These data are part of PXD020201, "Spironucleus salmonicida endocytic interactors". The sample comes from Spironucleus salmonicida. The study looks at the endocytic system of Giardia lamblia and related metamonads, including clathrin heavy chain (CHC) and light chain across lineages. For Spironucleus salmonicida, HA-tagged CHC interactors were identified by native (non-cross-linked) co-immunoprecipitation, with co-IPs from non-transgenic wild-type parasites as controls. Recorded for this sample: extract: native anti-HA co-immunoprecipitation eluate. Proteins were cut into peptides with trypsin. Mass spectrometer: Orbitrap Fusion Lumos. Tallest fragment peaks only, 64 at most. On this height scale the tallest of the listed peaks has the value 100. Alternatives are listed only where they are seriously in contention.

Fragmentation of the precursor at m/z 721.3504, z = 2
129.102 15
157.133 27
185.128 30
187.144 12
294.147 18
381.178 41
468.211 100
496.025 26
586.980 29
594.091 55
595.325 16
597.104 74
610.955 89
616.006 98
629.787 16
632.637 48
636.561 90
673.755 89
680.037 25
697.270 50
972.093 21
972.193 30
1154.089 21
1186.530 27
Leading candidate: ALATDM(ox)ELISSKM(ox)
Confidence: 90%
Other candidates: n/a
Modified residues: oxidation on M6 and oxidation on M13 | Molecular formula: C59H104N14O23S2 | Precursor error: +1.5 ppm | Share of listed intensity explained: 23% | Cleavages seen: 5 of 12 | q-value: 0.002 | Species: Spironucleus salmonicida | Observed mass: 1440.686 Da | Order not fixed by the main ion series: A1-L2, T4-I9, K12-M13
Peak identities: a2 = 157.133; b2 = 185.128; y2 = 294.147; y3 = 381.178; y4 = 468.211; y10 = 1186.530